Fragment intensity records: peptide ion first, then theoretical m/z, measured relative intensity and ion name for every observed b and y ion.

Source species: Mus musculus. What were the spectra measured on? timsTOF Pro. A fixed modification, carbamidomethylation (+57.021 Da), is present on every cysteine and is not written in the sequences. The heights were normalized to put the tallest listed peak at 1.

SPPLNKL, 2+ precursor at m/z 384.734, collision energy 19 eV
-----
374.240/0.14 <y_3>
487.324/0.07 <y_4>
509.272/0.09 <b_5>
584.377/1.00 <y_5>
637.367/0.05 <b_6>
681.429/0.09 <y_6>
-----

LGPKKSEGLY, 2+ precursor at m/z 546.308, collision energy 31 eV
-----
352.187/0.67 <y_3>
396.261/0.76 <b_4>
524.355/0.92 <b_5>
568.261/0.85 <y_5>
611.388/0.36 <b_6>
696.356/0.57 <y_6>
740.430/1.00 <b_7>
797.452/0.62 <b_8>
824.451/0.59 <y_7>
910.536/0.45 <b_9>
921.504/0.36 <y_8>
978.525/0.22 <y_9>
-----

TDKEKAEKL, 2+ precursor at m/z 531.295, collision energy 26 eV
-----
345.177/0.95 <b_3>
389.239/0.54 <y_3>
460.277/0.63 <y_4>
588.372/0.59 <y_5>
602.314/0.95 <b_5>
673.352/0.24 <b_6>
717.414/1.00 <y_6>
802.394/0.26 <b_7>
845.509/0.24 <y_7>
960.536/0.58 <y_8>
-----

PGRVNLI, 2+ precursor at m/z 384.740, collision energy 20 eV
-----
311.183/0.41 <b_3>
359.229/0.33 <y_3>
410.251/0.43 <b_4>
458.297/0.28 <y_4>
524.294/1.00 <b_5>
614.398/0.28 <y_5>
637.378/0.57 <b_6>
671.420/0.47 <y_6>
-----

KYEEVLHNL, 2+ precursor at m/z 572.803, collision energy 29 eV
-----
383.204/0.96 <y_3>
421.208/0.44 <b_3>
496.288/0.37 <y_4>
550.251/0.55 <b_4>
595.356/0.52 <y_5>
649.319/0.99 <b_5>
724.399/0.37 <y_6>
762.403/0.38 <b_6>
853.441/1.00 <y_7>
899.462/0.41 <b_7>
1013.505/0.66 <b_8>
1016.505/0.61 <y_8>
-----